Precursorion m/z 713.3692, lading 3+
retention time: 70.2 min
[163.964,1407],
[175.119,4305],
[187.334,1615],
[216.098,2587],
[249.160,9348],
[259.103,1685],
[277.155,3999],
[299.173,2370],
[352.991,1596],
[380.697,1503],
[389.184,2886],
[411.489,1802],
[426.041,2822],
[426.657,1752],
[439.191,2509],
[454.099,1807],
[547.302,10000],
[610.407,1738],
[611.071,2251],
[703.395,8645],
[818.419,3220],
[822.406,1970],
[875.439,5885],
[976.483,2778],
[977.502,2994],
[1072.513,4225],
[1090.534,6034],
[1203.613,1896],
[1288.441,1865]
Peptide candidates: {"IYASTTNALINTGDGVGMALR": 0.99}
Mods: none | Elemental formula: C91H152N26O31S | Monoisotopic mass: 2137.0838 Da | Precursor mass error: +0.9 ppm | Matched intensity: 69% | Bonds covered: 10 of 20 | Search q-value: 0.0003 | Neutral mass: 2137.086 Da | Residues whose order the peaks leave open: I1-Y2, A3-A8, G15-V16, G17-L20
Peak assignments: 547.302 = y_5, 249.160 = a_2, 703.395 = y_7, 1090.534 = y_11, 875.439 = y_9, 175.119 = y_1, 1072.513 = y_11-H2O, 277.155 = b_2, 818.419 = y_8, 976.483 = y_10, 216.098 = int(TN), 299.173 = int(NAL), 822.406 = b_8, 1203.613 = y_12

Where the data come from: Proteolysis was carried out with trypsin. Fragment spectra were generated by HCD and measured on Q Exactive.